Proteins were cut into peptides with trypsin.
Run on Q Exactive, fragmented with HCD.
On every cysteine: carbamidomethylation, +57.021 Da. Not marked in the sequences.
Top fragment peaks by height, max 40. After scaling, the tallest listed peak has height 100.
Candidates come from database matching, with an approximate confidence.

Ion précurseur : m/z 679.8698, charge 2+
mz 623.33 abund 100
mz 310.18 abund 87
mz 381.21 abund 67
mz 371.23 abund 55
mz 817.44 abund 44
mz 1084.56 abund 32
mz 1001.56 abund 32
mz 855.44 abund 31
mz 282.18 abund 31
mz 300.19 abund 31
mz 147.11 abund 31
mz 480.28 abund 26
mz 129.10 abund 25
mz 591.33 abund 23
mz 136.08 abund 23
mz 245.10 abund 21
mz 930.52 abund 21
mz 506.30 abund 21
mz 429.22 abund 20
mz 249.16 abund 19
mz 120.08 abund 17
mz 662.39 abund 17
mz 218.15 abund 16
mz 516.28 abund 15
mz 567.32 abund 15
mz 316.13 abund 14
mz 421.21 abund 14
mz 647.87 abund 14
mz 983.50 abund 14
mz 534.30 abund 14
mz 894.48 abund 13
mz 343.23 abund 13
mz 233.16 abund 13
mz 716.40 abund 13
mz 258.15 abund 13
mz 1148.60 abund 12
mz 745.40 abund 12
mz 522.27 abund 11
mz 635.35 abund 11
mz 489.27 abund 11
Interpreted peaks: [(129.10, "y1-H2O"), (147.11, "y1"), (218.15, "y2"), (316.13, "internal PM[Oxidation]A"), (429.22, "b4"), (591.33, "y12-CH4SO++"), (623.33, "y12++"), (647.87, "p-CH4SO++"), (716.40, "y7"), (817.44, "y8"), (930.52, "y9"), (1001.56, "y10"), (1148.60, "y11")]
What it could be:
1. IPM[Oxidation]AITAENLAAK [0.99]
Error: -1.8 ppm; Matched intensity: 36%; Backbone bonds with an ion: 8 of 12; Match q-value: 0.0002; Precursor neutral mass: 1357.725 Da; Stretches of unproven order: A7-A11